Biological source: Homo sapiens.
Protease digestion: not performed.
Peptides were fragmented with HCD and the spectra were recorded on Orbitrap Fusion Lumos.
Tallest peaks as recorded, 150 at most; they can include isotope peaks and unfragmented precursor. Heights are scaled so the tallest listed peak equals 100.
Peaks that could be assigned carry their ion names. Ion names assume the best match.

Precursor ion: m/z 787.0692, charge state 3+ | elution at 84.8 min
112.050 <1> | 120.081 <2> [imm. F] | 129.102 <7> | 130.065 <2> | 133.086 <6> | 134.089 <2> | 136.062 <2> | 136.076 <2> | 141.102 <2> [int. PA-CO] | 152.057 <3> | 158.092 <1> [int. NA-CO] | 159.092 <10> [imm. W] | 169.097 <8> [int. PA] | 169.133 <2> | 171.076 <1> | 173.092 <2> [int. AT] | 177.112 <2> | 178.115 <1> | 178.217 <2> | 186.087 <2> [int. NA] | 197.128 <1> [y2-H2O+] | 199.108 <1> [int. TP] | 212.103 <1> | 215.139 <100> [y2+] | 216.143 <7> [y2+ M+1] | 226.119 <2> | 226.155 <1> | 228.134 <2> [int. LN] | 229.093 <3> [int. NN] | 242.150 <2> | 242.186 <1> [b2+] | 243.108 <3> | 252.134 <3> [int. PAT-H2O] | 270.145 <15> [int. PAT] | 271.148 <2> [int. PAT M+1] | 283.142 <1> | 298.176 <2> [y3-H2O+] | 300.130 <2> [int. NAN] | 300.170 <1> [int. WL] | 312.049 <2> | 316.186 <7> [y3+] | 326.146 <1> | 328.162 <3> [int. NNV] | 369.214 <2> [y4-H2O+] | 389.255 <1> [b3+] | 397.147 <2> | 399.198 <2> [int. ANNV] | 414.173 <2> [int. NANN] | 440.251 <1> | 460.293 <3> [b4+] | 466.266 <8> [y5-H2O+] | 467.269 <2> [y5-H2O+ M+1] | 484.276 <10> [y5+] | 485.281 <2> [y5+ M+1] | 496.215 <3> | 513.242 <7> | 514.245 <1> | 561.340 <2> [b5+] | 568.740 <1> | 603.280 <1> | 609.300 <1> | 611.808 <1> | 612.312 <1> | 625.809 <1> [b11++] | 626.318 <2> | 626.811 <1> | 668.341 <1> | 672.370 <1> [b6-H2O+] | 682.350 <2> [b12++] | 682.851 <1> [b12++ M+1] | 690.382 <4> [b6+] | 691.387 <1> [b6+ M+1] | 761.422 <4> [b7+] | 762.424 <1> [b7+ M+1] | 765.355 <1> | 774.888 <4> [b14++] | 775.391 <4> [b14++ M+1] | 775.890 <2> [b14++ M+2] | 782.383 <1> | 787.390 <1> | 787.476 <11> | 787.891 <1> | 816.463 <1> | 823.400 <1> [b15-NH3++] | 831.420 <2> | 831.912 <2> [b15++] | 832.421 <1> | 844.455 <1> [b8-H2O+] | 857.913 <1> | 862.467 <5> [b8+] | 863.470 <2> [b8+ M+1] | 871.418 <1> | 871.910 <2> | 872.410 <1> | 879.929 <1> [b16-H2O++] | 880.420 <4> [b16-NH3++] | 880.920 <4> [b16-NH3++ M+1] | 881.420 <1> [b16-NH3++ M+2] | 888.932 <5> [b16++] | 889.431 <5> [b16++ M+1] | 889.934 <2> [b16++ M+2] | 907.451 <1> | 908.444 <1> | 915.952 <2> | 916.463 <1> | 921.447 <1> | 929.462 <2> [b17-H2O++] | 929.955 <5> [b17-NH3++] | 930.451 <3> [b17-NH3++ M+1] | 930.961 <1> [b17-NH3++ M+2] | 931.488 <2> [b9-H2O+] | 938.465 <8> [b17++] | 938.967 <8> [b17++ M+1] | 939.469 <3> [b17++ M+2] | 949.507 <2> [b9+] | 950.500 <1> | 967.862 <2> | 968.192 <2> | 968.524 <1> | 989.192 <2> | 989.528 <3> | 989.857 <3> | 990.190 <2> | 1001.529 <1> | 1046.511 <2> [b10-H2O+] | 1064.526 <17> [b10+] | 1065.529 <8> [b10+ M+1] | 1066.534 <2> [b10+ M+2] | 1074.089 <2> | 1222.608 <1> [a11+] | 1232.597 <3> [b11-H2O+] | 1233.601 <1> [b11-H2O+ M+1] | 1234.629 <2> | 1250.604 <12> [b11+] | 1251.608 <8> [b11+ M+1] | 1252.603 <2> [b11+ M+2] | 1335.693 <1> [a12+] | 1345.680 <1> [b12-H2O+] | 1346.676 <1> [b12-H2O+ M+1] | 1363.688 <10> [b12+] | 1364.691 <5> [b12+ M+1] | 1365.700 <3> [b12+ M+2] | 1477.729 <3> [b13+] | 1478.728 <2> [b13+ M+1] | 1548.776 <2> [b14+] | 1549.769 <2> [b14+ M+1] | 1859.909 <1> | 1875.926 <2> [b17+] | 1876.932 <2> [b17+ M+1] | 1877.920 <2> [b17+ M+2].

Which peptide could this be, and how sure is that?
KLFATEATSDWLNANNVPATPV
Reliability: high, 99%
Next best: none